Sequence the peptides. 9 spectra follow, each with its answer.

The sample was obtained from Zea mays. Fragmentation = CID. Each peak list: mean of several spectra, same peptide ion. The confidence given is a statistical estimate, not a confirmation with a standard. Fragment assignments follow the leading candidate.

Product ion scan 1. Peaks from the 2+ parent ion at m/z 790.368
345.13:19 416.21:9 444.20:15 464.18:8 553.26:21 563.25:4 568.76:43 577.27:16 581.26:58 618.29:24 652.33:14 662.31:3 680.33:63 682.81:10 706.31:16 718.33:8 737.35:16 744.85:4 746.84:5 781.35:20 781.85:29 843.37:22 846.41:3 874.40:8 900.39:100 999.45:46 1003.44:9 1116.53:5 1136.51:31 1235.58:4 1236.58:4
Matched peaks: 345.13 b4; 416.21 a5; 444.20 b5; 464.18 y3; 553.26 a6; 563.25 b6-18; 568.76 y9(2+); 577.27 y4; 581.26 b6; 618.29 y10(2+); 652.33 a7; 662.31 b7-18; 680.33 b7; 682.81 y11(2+); 706.31 y5; 718.33 y12(2+); 737.35 b8; 746.84 y13(2+); 781.35 p-18(2+); 781.85 p-17(2+); 843.37 y6; 846.41 a9; 874.40 b9; 900.39 y7; 999.45 y8; 1003.44 b10; 1116.53 b11; 1136.51 y9; 1235.58 y10; 1236.58 y10 13C
Hits:
  SGAEVHVGHELC[Carbamidomethyl]ER (confidence 0.99)
Monoisotopic mass: 1578.7209 Da; Order not shown by the fragments: C12-R14

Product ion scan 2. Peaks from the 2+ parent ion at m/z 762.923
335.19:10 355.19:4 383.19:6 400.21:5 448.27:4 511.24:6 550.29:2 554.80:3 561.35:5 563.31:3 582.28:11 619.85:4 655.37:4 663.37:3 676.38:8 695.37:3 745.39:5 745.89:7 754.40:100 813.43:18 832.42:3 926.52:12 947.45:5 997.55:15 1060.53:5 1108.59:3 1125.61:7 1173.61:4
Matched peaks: 335.19 y3; 383.19 b4-17; 400.21 b4; 448.27 y4; 511.24 b5-17; 554.80 y10-17(2+); 561.35 y5; 563.31 y10(2+); 582.28 b6-17; 619.85 y11(2+); 655.37 y12(2+); 676.38 y6; 695.37 b7-17; 754.40 p-17(2+); 813.43 y7; 832.42 b8-17; 926.52 y8; 947.45 b9-17; 997.55 y9; 1060.53 b10-17; 1108.59 y10-17; 1125.61 y10; 1173.61 b11-17
Hits:
  QSALQALHDLITSK (confidence 0.99)
Monoisotopic mass: 1523.8308 Da; Order not shown by the fragments: Q1-S2, T12-K14

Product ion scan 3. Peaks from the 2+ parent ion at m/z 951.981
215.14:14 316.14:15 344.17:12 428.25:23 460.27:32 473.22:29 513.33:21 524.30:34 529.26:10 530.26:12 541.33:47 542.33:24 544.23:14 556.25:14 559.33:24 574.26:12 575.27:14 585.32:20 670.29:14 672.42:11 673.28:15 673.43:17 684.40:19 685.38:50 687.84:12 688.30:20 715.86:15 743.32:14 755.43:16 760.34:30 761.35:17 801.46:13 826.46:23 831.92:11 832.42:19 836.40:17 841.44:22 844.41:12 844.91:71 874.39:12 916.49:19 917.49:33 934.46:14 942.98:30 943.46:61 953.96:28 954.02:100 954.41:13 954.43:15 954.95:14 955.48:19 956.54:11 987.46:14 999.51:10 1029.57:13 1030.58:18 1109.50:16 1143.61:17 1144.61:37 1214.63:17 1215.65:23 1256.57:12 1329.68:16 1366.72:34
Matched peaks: 215.14 b2; 344.17 b3; 460.27 y4; 473.22 b4; 541.33 y5-18; 542.33 y5-17; 556.25 b5-18; 559.33 y5; 574.26 b5; 670.29 b6-18; 672.42 y6; 688.30 b6; 715.86 y13(2+); 801.46 y7; 836.40 y15-17(2+); 844.91 y15(2+); 874.39 b8; 916.49 y8; 942.98 p-18(2+); 943.46 p-17(2+); 987.46 b9; 1029.57 y9; 1144.61 y10; 1215.65 y11; 1329.68 y12
Hits:
  TLEETNAN[Deamidated]LDEIVELAK (confidence 0.85)
  TLEETN[Deamidated]ANLDEIVELAK (confidence 0.15)
The fragments leave the site open.
Monoisotopic mass: 1901.9470 Da; Order not shown by the fragments: T1-L2, E14-K17

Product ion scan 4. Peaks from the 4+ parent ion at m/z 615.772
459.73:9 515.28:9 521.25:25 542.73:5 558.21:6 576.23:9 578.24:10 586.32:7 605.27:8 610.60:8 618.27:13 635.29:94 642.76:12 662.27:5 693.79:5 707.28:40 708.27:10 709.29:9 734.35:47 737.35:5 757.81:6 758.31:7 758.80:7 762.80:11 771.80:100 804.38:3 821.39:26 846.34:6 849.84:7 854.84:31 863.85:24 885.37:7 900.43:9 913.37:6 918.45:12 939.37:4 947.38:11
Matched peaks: 459.73 y9(2+); 521.25 y5; 542.73 b10(2+); 576.23 b16(3+); 578.24 b11(2+); 618.27 y6-17; 635.29 y6; 642.76 b12(2+); 707.28 b13(2+); 734.35 y7; 762.80 b14-18(2+); 771.80 b14(2+); 821.39 y8; 854.84 b16-18(2+); 863.85 b16(2+); 900.43 y9-18; 913.37 b17(2+); 918.45 y9; 947.38 b9
Hits:
  SDTDGKDIDHAEEEPSVNDTTGK (confidence 0.90)
Monoisotopic mass: 2459.0572 Da; Order not shown by the fragments: S1-D9, D19-K23

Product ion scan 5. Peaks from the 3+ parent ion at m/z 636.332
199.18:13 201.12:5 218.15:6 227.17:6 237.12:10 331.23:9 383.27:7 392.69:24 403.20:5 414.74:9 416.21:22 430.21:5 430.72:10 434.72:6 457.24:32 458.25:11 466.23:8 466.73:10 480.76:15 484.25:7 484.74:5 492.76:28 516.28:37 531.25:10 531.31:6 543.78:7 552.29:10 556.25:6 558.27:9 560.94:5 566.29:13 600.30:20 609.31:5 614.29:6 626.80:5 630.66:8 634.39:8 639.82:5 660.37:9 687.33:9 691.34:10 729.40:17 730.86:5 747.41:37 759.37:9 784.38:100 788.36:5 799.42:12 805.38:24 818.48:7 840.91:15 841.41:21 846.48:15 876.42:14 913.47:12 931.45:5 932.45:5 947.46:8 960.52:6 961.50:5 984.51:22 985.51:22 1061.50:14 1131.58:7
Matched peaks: 218.15 y2; 331.23 y3; 383.27 b3; 403.20 y7(2+); 414.74 b8-18(2+); 480.76 b9(2+); 516.28 b10(2+); 531.25 y10(2+); 531.31 y5; 630.66 p-17(3+); 660.37 b6; 691.34 y6; 729.40 b7-18; 747.41 b7; 788.36 y7-17; 805.38 y7; 818.48 a8; 846.48 b8; 876.42 y8; 947.46 y9; 960.52 b9; 1061.50 y10
Hits:
  RIIYGGSVNAANC[Carbamidomethyl]AELAK (confidence 0.99)
Monoisotopic mass: 1905.9731 Da; Order not shown by the fragments: R1-I3, Y4-G6, A14-E15, A17-K18

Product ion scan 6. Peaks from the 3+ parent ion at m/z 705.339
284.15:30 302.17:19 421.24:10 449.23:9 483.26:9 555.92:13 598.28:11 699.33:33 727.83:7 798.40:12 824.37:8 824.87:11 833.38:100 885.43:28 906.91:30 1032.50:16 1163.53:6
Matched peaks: 284.15 b3-18; 302.17 b3; 421.24 a4; 449.23 b4; 483.26 y4; 598.28 y5; 699.33 y6; 727.83 y13(2+); 798.40 y7; 824.37 y15-18(2+); 824.87 y15-18(2+) 13C; 833.38 y15(2+); 885.43 y8; 906.91 y16(2+); 1032.50 y9; 1163.53 y10
Hits:
  STLFPNFGSMFSVTDQHAK (confidence 0.99)
Monoisotopic mass: 2112.9939 Da; Order not shown by the fragments: S1-L3, P5-N6, F7-S9, Q16-K19

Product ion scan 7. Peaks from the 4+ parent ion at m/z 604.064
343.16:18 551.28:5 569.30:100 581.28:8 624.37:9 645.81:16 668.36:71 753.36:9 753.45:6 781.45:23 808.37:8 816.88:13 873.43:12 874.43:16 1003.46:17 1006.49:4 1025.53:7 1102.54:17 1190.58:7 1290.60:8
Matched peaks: 343.16 int. QDV; 551.28 b5-18; 569.30 b5; 645.81 y11(2+); 668.36 b6; 753.45 a7; 781.45 b7; 808.37 y14-17(2+); 816.88 y14(2+); 873.43 y15(2+); 874.43 y7; 1003.46 y8; 1102.54 y9; 1290.60 y11
Hits:
  RIPSDVLQDVTSVEELSFHNK (confidence 0.90)
Monoisotopic mass: 2412.2285 Da; Order not shown by the fragments: R1-D5, Q8-V10, T11-S12, E15-K21

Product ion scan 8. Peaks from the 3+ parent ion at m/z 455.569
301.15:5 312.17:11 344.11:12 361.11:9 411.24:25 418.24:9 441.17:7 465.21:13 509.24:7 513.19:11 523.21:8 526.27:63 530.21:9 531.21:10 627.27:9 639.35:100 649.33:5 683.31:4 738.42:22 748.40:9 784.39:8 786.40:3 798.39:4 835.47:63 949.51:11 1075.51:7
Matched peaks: 301.15 b3; 312.17 y2; 344.11 int. NDN; 411.24 y3; 418.24 y7(2+); 441.17 int. NDNP; 509.24 y4-17; 513.19 b5-17; 526.27 y4; 530.21 b5; 627.27 b6; 639.35 y5; 738.42 y6; 835.47 y7; 949.51 y8
Hits:
  SVNDNPVIDVHR (confidence 0.99)
Monoisotopic mass: 1363.6844 Da; Order not shown by the fragments: S1-N3, H11-R12

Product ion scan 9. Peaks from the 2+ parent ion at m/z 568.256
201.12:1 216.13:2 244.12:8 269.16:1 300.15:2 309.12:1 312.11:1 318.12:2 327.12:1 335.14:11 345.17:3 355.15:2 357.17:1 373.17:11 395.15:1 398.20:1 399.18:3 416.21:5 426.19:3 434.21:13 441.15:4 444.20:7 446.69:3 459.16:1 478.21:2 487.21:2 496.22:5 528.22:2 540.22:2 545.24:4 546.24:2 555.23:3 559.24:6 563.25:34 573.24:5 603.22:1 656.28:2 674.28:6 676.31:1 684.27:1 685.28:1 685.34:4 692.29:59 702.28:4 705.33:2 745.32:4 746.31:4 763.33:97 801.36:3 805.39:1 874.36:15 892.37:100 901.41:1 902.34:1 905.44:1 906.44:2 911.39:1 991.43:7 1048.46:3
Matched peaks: 244.12 b3; 300.15 int. VEA; 318.12 y2-17; 335.14 y2; 345.17 a4; 355.15 b4-18; 357.17 int. GVEA; 373.17 b4; 416.21 y3-18; 426.19 b5-18; 434.21 y3; 444.20 b5; 446.69 y7(2+); 459.16 int. EAEE; 487.21 y8-18(2+); 496.22 y8(2+); 545.24 y4-18; 546.24 y4-18 13C; 555.23 b6-18; 559.24 p-18(2+); 563.25 y4; 573.24 b6; 674.28 y5-18; 684.27 b7-18; 692.29 y5; 702.28 b7; 745.32 y6-18; 763.33 y6; 801.36 b8; 874.36 y7-18; 892.37 y7; 991.43 y8; 1048.46 y9
Hits:
  SGVEAEEVC[Carbamidomethyl]R (confidence 0.99)
Monoisotopic mass: 1134.4975 Da; Order not shown by the fragments: C9-R10